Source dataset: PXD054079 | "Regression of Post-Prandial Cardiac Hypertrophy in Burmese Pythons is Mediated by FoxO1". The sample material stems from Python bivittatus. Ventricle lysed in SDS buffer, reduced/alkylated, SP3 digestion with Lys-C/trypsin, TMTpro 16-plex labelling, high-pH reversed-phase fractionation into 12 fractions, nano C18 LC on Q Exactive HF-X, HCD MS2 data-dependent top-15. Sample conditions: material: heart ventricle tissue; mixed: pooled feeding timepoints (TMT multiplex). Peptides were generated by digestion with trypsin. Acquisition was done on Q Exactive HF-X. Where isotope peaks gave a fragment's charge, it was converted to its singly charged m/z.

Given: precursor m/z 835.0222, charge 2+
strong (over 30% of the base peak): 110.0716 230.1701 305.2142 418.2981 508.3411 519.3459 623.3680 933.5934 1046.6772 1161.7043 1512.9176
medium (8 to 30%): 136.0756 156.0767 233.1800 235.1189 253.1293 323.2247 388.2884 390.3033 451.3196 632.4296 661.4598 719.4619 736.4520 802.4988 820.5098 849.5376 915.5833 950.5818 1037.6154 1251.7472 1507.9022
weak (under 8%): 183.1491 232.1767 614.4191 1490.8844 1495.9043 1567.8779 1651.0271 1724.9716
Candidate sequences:
1. [+304.2071]-LTLSTLIDGK[+304.2071] (confidence 0.99)
Calculated mass: 1668.0319 Da | Precursor error: -1.2 ppm | Share of listed intensity explained: 68% | Protein match: Non-selective voltage-gated ion channel VDAC3 (VDAC3, A0A9F5ILW8) | Species: Python bivittatus | Observed mass: 1668.030 Da
Matched peaks: 305.2142 cleaved tag, 390.3033 a1, 418.2981 b1, 451.3196 y1, 508.3411 y2, 519.3459 b2, 614.4191 b3-H2O, 623.3680 y3, 632.4296 b3, 719.4619 b4, 736.4520 y4, 802.4988 b5-H2O, 820.5098 b5, 849.5376 y5, 915.5833 b6-H2O, 933.5934 b6, 950.5818 y6, 1037.6154 y7, 1046.6772 b7, 1161.7043 b8, 1251.7472 y9